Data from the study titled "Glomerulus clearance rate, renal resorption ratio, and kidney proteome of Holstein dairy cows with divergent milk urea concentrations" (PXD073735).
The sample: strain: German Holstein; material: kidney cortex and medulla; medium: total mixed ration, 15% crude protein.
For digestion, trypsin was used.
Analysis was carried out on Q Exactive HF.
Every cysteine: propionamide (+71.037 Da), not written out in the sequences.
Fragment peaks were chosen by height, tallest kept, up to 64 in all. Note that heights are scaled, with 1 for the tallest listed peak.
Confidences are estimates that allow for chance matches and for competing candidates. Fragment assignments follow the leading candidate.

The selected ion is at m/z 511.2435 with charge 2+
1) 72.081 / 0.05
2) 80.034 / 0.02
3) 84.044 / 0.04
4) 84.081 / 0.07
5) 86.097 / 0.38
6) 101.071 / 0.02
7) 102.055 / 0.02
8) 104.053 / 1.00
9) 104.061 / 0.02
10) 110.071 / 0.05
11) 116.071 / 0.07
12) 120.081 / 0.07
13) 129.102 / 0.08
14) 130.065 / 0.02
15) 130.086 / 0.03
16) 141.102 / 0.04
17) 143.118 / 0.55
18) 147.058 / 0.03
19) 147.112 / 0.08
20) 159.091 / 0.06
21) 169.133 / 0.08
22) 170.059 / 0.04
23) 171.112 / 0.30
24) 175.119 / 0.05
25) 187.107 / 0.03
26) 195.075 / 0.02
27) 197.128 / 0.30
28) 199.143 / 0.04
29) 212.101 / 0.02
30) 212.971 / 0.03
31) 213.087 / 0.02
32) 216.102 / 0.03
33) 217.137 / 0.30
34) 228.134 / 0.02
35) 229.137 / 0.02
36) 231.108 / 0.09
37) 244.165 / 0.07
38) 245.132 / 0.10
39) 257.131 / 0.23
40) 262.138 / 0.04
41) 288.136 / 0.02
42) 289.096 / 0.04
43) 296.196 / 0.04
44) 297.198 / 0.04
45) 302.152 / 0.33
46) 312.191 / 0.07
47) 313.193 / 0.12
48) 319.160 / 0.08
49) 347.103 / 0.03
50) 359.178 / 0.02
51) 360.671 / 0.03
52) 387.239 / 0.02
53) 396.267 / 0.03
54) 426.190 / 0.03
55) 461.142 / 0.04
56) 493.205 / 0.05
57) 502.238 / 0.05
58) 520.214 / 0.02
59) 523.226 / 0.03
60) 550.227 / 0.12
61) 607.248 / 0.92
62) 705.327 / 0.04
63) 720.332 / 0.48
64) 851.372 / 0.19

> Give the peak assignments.
ion	m/z
Imm-K-NH3	84.081
Imm-L/I	86.097
Imm-M	104.053
y1-H2O	129.102
y1-NH3	130.086
a2	143.118
y1	147.112
b2	171.112
internal LM-CO	217.137
internal LGG	228.134
internal LM	245.132
y2	262.138
internal GGC	289.096
b3	302.152
y3	319.160
internal CGD	347.103
y7++	360.671
y8++	426.190
y4	493.205
precursor-H2O++	502.238
y5	550.227
y6	607.248
y7	720.332
y8	851.372

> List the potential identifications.
GLMLGGCGDK
Conf.: 0.99
Other candidates: none found